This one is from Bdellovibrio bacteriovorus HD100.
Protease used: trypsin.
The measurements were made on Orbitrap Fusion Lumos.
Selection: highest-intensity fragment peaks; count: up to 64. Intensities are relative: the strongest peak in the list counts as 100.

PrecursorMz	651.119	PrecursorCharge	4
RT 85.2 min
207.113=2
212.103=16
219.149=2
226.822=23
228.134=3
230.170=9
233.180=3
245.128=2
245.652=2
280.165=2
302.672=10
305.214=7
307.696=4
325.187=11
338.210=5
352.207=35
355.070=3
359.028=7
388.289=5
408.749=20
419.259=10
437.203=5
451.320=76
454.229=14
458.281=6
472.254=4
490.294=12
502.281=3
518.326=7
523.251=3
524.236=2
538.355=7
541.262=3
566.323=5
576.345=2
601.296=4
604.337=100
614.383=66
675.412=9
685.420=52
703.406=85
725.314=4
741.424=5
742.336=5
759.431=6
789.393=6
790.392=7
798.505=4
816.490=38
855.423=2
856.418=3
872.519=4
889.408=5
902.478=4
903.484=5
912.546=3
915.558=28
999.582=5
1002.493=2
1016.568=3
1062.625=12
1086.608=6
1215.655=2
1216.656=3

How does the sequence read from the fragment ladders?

The 4+ precursor at m/z 651.119 corresponds to a neutral mass of 2600.447 Da.

y ladder, starting at 19.018 for water plus a proton, read from the C-terminus:
y1 451.320: +432.302 = K(+304.21)
y2 614.383: +163.063 = Y
y3 685.420: +71.037 = A
y4 798.505: +113.085 = L/I
y5 912.546: +114.041 = N
y6 999.582: +87.036 = S
y7 1086.608: +87.026 = S
y8 1215.655: +129.047 = E
Taking the last y ion from MH+ leaves 1385.80 = a stretch that the mass alone does not identify

b series (read from the N-terminus; start 1.007, a proton):
b ion 419.259: +418.252 = maybe N, or G + G, after taking off the terminal +304.21
b ion 490.294: +71.035 = A
b ion 604.337: +114.043 = N
b ion 703.406: +99.069 = V
b ion 816.490: +113.084 = L/I
b ion 915.558: +99.068 = V
b ion 1062.625: +147.067 = F

Joining the ladders at b 1062.625 and y 1215.655: 324.18 = a stretch that the mass alone does not identify

Reading, N- to C-terminus: {418.252}ANVLVF{324.18}ESSNLAYK(tmtpro) (unresolved stretches are given as masses). Any L could be I.

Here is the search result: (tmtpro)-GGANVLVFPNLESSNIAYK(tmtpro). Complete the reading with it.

(tmtpro)-GG accounts for the 418.252 gap (calc. 418.250).
PNL accounts for the 324.18 gap (calc. 324.180).
Its calculated mass is 2600.446 Da, and the precursor gives 2600.447.

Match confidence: confident, 99%
Labelled peaks:
- 451.320: y1
- 614.383: y2
- 307.696: y2 2+
- 685.420: y3
- 798.505: y4
- 912.546: y5
- 999.582: y6
- 1086.608: y7
- 1215.655: y8
- 419.259: b2
- 490.294: b3
- 604.337: b4
- 703.406: b5
- 816.490: b6
- 915.558: b7
- 1062.625: b8
- 576.345: a4
- 675.412: a5
- 212.103: int PN
- 228.134: int NL
- 245.128: int FP
- 325.187: int PNL
- 454.229: int PNLE
- 472.254: int FPNL
- 541.262: int PNLES
- 305.214: tag ion
- 1216.656: y8 isotope